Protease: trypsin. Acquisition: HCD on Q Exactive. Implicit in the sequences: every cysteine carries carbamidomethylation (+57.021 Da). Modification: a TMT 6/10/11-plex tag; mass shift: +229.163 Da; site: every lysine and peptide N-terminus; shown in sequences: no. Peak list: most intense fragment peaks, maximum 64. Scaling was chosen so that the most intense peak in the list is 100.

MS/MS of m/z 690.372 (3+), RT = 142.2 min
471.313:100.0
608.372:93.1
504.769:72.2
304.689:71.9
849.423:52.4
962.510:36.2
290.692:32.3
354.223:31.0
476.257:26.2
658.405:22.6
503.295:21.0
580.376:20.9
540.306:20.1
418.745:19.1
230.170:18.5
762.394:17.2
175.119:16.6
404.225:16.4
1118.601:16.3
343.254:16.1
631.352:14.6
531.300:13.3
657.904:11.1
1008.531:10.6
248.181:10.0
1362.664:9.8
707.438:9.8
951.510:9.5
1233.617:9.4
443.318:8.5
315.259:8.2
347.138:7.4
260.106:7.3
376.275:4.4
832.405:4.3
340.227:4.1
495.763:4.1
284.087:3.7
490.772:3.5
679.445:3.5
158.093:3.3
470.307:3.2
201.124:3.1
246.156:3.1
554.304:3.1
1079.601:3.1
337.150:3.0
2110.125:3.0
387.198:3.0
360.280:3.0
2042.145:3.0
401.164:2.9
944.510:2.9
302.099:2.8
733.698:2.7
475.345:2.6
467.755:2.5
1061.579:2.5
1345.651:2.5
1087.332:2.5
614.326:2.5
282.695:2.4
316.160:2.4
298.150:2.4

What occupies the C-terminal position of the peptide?
Arginine, R.

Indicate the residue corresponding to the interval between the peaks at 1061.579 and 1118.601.
Observed 57.022, residue mass 57.021, matched to glycine (G).

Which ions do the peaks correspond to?
y(1)-17 (158.093) | y(1) (175.119) | int LS (201.124) | cleaved tag (230.170) | y(2) (246.156) | int MQ (260.106) | int EDG-18 (284.087) | int EDG (302.099) | b(3)(2+) (304.689) | a(1) (315.259) | y(3)-17 (316.160) | b(1) (343.254) | int SMQ (347.138) | b(4)(2+) (354.223) | y(4)-17 (387.198) | int VEDG (401.164) | y(4) (404.225) | b(5)(2+) (418.745) | a(2) (443.318) | b(2) (471.313) | b(6)(2+) (476.257) | b(7)-18(2+) (495.763) | y(5) (503.295) | b(7)(2+) (504.769) | b(8)(2+) (554.304) | a(3) (580.376) | b(3) (608.372) | y(6)-17 (614.326) | y(6) (631.352) | a(4) (679.445) | b(4) (707.438) | y(7) (762.394) | y(8)-17 (832.405) | y(8) (849.423) | b(6) (951.510) | y(9) (962.510) | b(7) (1008.531) | y(10) (1061.579) | y(11) (1118.601) | y(12) (1233.617) | y(13)-17 (1345.651) | y(13) (1362.664)

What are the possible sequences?
LQHVEDGVLSMQVASAR
Certainty: 99%